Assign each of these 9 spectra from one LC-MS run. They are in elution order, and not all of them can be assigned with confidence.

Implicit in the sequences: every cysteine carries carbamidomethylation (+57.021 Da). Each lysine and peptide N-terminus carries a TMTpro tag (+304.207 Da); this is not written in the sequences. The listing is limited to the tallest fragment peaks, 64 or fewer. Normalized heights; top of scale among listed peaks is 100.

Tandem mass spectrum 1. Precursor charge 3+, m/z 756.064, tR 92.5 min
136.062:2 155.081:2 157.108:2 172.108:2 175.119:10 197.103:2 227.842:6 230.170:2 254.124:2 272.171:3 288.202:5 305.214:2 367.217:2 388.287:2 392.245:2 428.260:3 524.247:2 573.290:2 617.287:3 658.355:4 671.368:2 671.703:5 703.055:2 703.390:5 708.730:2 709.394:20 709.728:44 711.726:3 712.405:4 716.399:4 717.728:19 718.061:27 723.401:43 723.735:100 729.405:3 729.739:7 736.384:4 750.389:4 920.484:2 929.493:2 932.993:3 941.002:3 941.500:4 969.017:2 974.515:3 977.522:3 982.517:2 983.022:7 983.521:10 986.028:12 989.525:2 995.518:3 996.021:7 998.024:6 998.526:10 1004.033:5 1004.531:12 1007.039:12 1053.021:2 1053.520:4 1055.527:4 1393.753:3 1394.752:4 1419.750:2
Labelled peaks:
- y_1, 175.119
- y_2, 288.202
- b_1, 392.245
- b_5(2+), 367.217
- y_1-H2O, 157.108
- y_4-H3PO4, 428.260
- b_5-NH3, 716.399
- b_18-H3PO4(2+), 941.002
- parent-H3PO4(3+), 723.401
- parent-NH3(3+), 750.389
- tag ion, 305.214
- parent-H3PO4(3+) iso1, 723.735
- b_18-H3PO4(2+) iso1, 941.500
Candidates: {"SAGGRPGSGPQLGTGRGT(ph)LR": "70%", "SAGGRPGSGPQLGT(ph)GRGTLR": "15%", "something unlisted": "15%"}
The fragments leave the site open.
Neutral mass: 2265.170 Da

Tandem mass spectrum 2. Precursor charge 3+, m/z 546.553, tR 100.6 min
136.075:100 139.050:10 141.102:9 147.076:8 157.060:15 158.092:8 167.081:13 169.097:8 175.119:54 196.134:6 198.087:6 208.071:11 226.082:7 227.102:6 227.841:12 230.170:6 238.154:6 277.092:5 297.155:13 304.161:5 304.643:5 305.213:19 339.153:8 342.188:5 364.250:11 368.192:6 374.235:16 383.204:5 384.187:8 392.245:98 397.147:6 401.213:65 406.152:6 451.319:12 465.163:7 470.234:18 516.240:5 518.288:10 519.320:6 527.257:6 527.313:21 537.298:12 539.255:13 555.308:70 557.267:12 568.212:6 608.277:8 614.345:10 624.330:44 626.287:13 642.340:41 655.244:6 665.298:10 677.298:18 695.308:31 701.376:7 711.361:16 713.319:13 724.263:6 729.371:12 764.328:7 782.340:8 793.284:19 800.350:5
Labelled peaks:
- y_1, 175.119
- y_2, 304.161
- y_3, 401.213
- y_4, 568.212
- y_5, 655.244
- b_1, 392.245
- b_2, 555.308
- b_3, 642.340
- b_4, 729.371
- y_1-NH3, 158.092
- y_3-H2O, 383.204
- y_3-NH3, 384.187
- y_4-H3PO4, 470.234
- y_5-H3PO4, 557.267
- y_6-H3PO4, 724.263
- y_7-H3PO4(2+), 406.152
- b_2-H2O, 537.298
- b_3-H2O, 624.330
- b_4-H2O, 711.361
- a_1, 364.250
- a_2, 527.313
- a_3, 614.345
- a_4, 701.376
- int. PE, 227.102
- immonium Y, 136.075
- tag ion, 305.213
Candidates: {"SYSSSS(ph)SS(ph)PER": "90%", "SYSSS(ph)SSS(ph)PER": "5%"}
The fragments leave the site open.
PTMs: phosphorylation on S6 and phosphorylation on S8 | Elemental formula: C54[13C]7H99N15[15N]2O31P2 | Theoretical neutral mass: 1636.6344 Da | Neutral mass: 1636.637 Da

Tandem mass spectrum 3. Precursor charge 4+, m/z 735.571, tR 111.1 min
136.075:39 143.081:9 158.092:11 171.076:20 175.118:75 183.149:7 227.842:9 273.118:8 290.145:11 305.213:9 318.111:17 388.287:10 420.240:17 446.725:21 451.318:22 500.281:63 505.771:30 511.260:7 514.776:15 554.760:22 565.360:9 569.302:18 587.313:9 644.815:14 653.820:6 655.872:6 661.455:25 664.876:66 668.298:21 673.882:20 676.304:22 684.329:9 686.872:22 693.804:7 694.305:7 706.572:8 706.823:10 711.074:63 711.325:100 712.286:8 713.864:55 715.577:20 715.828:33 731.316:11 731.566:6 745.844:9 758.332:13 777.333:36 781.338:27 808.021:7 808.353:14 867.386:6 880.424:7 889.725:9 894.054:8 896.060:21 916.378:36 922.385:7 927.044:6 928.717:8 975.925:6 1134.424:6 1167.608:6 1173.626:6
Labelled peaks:
- y_1, 175.118
- y_2, 290.145
- y_4, 500.281
- y_11(2+), 693.804
- b_1, 420.240
- b_6(2+), 446.725
- b_8(2+), 554.760
- b_11(2+), 676.304
- b_13(2+), 777.333
- b_15(2+), 916.378
- b_19(3+), 758.332
- b_23(3+), 922.385
- y_1-NH3, 158.092
- y_2-NH3, 273.118
- y_5-H3PO4, 569.302
- y_6-H3PO4, 684.329
- y_9-H3PO4(2+), 505.771
- y_11-H3PO4(2+), 644.815
- y_13-H3PO4(2+), 745.844
- y_16-H3PO4(2+), 867.386
- parent-H3PO4(4+), 711.074
- parent-NH3(4+), 731.316
- immonium Y, 136.075
- tag ion, 305.213
- y_11(2+) iso1, 694.305
- parent-H3PO4(4+) iso1, 711.325
- parent-NH3(4+) iso1, 731.566
Candidates: {"DSGRGDSEAGDSDYDLGRDS(ph)PIDR": "90%"}
PTMs: phosphorylation on S20 | Elemental formula: C108[13C]7H181N34[15N]2O52P | Theoretical neutral mass: 2938.2539 Da | Neutral mass: 2938.255 Da

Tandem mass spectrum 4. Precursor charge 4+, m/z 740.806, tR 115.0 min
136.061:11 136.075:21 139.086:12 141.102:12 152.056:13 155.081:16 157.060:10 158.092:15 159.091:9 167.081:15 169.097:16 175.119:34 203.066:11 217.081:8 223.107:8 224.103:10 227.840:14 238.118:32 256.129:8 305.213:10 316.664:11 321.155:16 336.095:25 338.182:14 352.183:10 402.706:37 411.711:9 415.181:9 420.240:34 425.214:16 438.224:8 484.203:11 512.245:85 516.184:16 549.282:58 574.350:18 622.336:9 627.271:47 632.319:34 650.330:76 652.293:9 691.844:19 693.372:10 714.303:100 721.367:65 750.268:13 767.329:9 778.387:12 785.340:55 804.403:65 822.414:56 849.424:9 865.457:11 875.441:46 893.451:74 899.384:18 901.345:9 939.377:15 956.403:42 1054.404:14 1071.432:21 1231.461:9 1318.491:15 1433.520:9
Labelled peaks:
- y_1, 175.119
- y_2, 338.182
- y_3, 425.214
- y_4, 512.245
- y_5, 627.271
- y_6, 714.303
- y_7, 785.340
- y_8, 899.384
- y_9, 956.403
- y_10, 1071.432
- y_11, 1231.461
- y_12, 1318.491
- y_13, 1433.520
- b_1, 420.240
- b_2, 549.282
- b_3, 650.330
- b_4, 721.367
- b_5, 822.414
- b_6, 893.451
- y_1-NH3, 158.092
- y_2-NH3, 321.155
- y_7-H2O, 767.329
- y_9-NH3, 939.377
- y_10-NH3, 1054.404
- y_17-H3PO4(2+), 901.345
- b_3-H2O, 632.319
- b_5-H2O, 804.403
- b_6-H2O, 875.441
- a_3, 622.336
- a_4, 693.372
- a_6, 865.457
- int. AP-CO, 141.102
- int. AP, 169.097
- int. DS, 203.066
- int. TD, 217.081
- int. PAS(ph), 336.095
- int. PTTD, 415.181
- immonium Y, 136.075
- tag ion, 305.213
Candidates: {"DETATAPAS(ph)PTTDSCDGNASDSSYR": "90%", "DETATAPASPT(ph)TDSCDGNASDSSYR": "5%"}
The fragments leave the site open.
PTMs: phosphorylation on S9 | Elemental formula: C108[13C]7H180N31[15N]2O54PS | Theoretical neutral mass: 2959.1987 Da | Neutral mass: 2959.195 Da

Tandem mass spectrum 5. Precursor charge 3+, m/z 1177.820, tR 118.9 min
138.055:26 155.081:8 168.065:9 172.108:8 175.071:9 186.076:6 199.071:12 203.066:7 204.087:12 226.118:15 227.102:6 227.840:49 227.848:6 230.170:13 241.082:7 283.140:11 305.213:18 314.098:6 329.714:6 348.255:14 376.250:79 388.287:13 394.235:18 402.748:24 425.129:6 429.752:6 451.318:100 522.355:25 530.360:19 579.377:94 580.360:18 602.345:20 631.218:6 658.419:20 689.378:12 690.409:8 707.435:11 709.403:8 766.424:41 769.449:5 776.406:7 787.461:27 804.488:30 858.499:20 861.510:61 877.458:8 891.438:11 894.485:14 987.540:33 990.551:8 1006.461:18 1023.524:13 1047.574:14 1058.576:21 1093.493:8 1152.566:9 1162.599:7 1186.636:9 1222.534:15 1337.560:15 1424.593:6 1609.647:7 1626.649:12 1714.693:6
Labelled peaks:
- y_1, 451.318
- y_2, 522.355
- y_3, 579.377
- y_4, 707.435
- y_5, 804.488
- y_5(2+), 402.748
- y_6, 861.510
- y_7, 990.551
- y_8, 1047.574
- y_9, 1162.599
- b_1, 376.250
- b_3, 602.345
- b_4, 689.378
- b_5, 776.406
- b_6, 891.438
- b_7, 1006.461
- b_8, 1093.493
- b_9, 1222.534
- b_10, 1337.560
- b_11, 1424.593
- b_13, 1626.649
- y_4-NH3, 690.409
- y_5-NH3, 787.461
- y_5-NH3(2+), 394.235
- y_14-NH3, 1714.693
- a_1, 348.255
- int. GP, 155.081
- int. SS, 175.071
- int. SD, 203.066
- int. PQ, 226.118
- int. PE, 227.102
- int. GPQ, 283.140
- int. PESSDD, 631.218
- tag ion, 305.213
Candidates: {"APESSDDSEDSSDSSSGS(ph)EEDGEGPQGAK": "25%", "APESSDDSEDSSDSS(ph)SGSEEDGEGPQGAK": "25%", "APESSDDSEDSSDSSS(ph)GSEEDGEGPQGAK": "25%", "APESSDDSEDSSDS(ph)SSGSEEDGEGPQGAK": "15%"}
The fragments leave the site open.
Neutral mass: 3530.438 Da

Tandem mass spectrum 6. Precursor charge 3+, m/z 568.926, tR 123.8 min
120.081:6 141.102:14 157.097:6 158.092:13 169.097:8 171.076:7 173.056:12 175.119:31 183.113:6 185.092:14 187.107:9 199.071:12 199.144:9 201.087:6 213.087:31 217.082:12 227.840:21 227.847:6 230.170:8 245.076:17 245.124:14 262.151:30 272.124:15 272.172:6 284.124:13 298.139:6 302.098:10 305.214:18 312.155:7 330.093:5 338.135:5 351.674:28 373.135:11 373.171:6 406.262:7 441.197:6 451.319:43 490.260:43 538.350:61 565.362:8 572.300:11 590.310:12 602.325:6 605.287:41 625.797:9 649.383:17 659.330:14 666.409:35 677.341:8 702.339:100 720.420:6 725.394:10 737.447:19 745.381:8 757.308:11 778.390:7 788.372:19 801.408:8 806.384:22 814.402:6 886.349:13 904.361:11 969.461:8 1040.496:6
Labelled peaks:
- y_1, 175.119
- y_2, 262.151
- y_4, 490.260
- y_5, 605.287
- y_6, 702.339
- y_6(2+), 351.674
- y_7, 801.408
- b_1, 406.262
- b_5, 904.361
- y_1-NH3, 158.092
- y_2-NH3, 245.124
- b_3-H3PO4, 590.310
- b_4-H3PO4, 677.341
- b_4-H2O, 757.308
- b_5-H3PO4, 806.384
- b_5-H2O, 886.349
- int. VPD, 312.155
- int. EVPD, 441.197
- tag ion, 305.214
Candidates: {"TS(ph)DSEVPDVESR": "98%"}
PTMs: phosphorylation on S2 | Elemental formula: C60[13C]7H111N16[15N]2O31P | Theoretical neutral mass: 1703.7576 Da | Neutral mass: 1703.756 Da

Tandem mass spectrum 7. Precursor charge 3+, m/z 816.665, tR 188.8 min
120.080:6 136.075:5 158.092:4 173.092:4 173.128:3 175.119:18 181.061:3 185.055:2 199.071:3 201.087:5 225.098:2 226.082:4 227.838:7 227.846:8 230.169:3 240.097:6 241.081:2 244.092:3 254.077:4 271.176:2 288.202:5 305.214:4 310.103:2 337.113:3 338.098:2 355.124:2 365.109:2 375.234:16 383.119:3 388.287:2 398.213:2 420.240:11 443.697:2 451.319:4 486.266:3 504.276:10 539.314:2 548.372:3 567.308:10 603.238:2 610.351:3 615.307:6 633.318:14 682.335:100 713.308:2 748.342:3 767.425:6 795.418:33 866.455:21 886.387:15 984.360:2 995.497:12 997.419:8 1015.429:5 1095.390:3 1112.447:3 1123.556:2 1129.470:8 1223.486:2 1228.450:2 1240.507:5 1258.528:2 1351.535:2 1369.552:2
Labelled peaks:
- y_1, 175.119
- y_2, 288.202
- y_3, 375.234
- y_4, 504.276
- y_5, 633.318
- y_6, 748.342
- b_1, 420.240
- b_2, 567.308
- b_3, 682.335
- b_4, 795.418
- b_5, 866.455
- b_6, 995.497
- b_7, 1123.556
- y_1-NH3, 158.092
- y_2-NH3, 271.176
- y_4-H2O, 486.266
- y_5-H2O, 615.307
- y_8-H3PO4, 984.360
- a_2, 539.314
- a_4, 767.425
- int. AE-CO, 173.092
- int. AE, 201.087
- int. NE-H2O, 226.082
- int. NE, 244.092
- immonium F, 120.080
- tag ion, 305.214
Candidates: {"DFDIAEQNES(ph)S(ph)DEESLR": "99%"}
PTMs: phosphorylation on S10 and phosphorylation on S11 | Elemental formula: C88[13C]7H149N23[15N]2O46P2 | Theoretical neutral mass: 2446.9739 Da | Neutral mass: 2446.973 Da

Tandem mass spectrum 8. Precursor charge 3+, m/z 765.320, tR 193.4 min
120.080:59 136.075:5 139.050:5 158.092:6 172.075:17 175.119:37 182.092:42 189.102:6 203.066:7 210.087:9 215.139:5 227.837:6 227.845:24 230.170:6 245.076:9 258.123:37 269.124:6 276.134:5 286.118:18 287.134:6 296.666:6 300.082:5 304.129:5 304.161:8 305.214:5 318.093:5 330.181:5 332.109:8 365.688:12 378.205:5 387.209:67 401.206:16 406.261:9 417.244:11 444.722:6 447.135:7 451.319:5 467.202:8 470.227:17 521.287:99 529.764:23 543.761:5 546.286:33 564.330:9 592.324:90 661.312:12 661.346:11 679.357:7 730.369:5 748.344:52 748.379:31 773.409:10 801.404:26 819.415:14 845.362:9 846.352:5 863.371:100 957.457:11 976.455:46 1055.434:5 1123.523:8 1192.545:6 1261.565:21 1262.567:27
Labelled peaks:
- y_1, 175.119
- y_2, 304.161
- y_3, 417.244
- y_4, 546.286
- y_5, 661.312
- y_6, 748.344
- y_7, 863.371
- y_8, 976.455
- y_9, 1123.523
- b_1, 406.261
- b_2, 521.287
- b_3, 592.324
- b_4, 679.357
- b_5, 846.352
- y_1-NH3, 158.092
- y_2-NH3, 287.134
- y_7-H2O, 845.362
- y_10-H3PO4, 1192.545
- b_4-H2O, 661.346
- b_5-H3PO4, 748.379
- b_6-H3PO4, 819.415
- a_3, 564.330
- int. DS, 203.066
- int. DE, 245.076
- int. DSD-H2O, 300.082
- int. DSD, 318.093
- int. SDE, 332.109
- int. DSDE, 447.135
- immonium F, 120.080
- tag ion, 305.214
Candidates: {"TDASS(ph)ASS(ph)FLDSDELER": "65%", "TDASS(ph)AS(ph)SFLDSDELER": "20%", "TDASSAS(ph)S(ph)FLDSDELER": "10%"}
The fragments leave the site open.
Neutral mass: 2292.938 Da

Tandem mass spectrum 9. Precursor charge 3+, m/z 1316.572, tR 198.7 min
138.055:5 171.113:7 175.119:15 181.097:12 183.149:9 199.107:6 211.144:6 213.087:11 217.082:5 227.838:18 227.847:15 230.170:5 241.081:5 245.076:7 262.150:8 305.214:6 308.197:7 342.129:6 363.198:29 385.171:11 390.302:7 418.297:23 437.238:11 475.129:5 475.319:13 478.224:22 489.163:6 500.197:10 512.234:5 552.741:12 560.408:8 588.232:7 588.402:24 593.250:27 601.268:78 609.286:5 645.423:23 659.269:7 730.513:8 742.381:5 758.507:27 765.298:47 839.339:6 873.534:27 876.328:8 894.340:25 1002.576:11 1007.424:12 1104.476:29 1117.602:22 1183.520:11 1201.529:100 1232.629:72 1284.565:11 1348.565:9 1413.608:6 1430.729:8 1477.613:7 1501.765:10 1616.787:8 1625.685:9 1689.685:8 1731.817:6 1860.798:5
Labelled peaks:
- y_1, 175.119
- y_2, 262.150
- y_3, 363.198
- y_4, 478.224
- y_5, 593.250
- y_7, 765.298
- y_8, 894.340
- y_9, 1007.424
- y_10, 1104.476
- y_10(2+), 552.741
- y_11, 1201.529
- y_11(2+), 601.268
- y_12, 1348.565
- y_13, 1477.613
- b_1, 418.297
- b_2, 475.319
- b_3, 588.402
- b_4, 645.423
- b_5, 758.507
- b_6, 873.534
- b_7, 1002.576
- b_8, 1117.602
- b_9, 1232.629
- b_11, 1430.729
- b_12, 1501.765
- b_13, 1616.787
- b_14, 1731.817
- y_8-H2O, 876.328
- y_11-H2O, 1183.520
- y_12-CH4SO, 1284.565
- y_13-CH4SO, 1413.608
- y_15-H3PO4, 1689.685
- a_1, 390.302
- a_3, 560.408
- a_5, 730.513
- int. GL, 171.113
- int. PT-H2O, 181.097
- int. PL-CO, 183.149
- int. PT, 199.107
- int. PL, 211.144
- int. DP, 213.087
- int. DT, 217.082
- int. DE, 245.076
- int. PPL, 308.197
- int. DPTA, 385.171
- int. PPLE, 437.238
- int. DEDD, 475.129
- int. PTADD, 500.197
- int. PLEGD, 512.234
- int. PPLEGD, 609.286
- tag ion, 305.214
Candidates: {"LGLGIDEDDPTADDTSAAVT(ph)EEM(ox)PPLEGDDDTSR": "60%", "LGLGIDEDDPTADDTS(ph)AAVTEEM(ox)PPLEGDDDTSR": "25%", "LGLGIDEDDPTADDT(ph)SAAVTEEM(ox)PPLEGDDDTSR": "10%"}
The fragments leave the site open.
Neutral mass: 3946.694 Da

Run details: The sample is from Homo sapiens. Sample conditions: method: TMTpro 18-plex, Orbitrap HCD MS2. Digestion was done with trypsin. Ion dissociation was performed by HCD.